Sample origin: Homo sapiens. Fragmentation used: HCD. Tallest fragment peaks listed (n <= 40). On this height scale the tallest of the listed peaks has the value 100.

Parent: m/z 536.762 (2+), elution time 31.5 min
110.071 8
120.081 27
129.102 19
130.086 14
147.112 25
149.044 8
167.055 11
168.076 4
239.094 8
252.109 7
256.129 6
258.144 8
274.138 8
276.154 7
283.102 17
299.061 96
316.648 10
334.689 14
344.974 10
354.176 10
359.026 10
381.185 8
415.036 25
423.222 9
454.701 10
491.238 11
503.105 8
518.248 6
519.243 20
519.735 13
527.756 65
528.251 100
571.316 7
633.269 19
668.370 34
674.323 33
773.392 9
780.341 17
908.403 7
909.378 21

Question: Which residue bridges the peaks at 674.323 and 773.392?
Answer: Gap of 99.069 observed, consistent with residue mass 99.068 for valine (V).

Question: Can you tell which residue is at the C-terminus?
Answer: Lysine, K.

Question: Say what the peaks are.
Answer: 147.112: y(1) +K, 276.154: y(2) +E, 423.222: y(3) +F, 674.323: y(5) +HN, 773.392: y(6) +V, 129.102: y(1)-H2O, 130.086: y(1)-NH3, 258.144: y(2)-H2O, 168.076: b(2)-H2O, 283.102: b(3)-NH3, 381.185: b(4)-H2O, 518.248: b(5)-H2O, 633.269: b(6)-NH3, 316.648: b(6)-H2O++, 780.341: b(7)-NH3, 908.403: b(8)-H2O, 909.378: b(8)-NH3, 454.701: b(8)-H2O++, 527.756: parent-H2O++, 528.251: parent-NH3++, 252.109: int. HN, 110.071: H immonium, 120.081: F immonium

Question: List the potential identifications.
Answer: QGNVHNFEK (near certain)

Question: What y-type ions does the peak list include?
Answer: y1, y2, y3, y5 and y6.

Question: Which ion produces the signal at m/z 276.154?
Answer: Identity of m/z 276.154: y(2) - the last 2 residues (EK), charge 1+.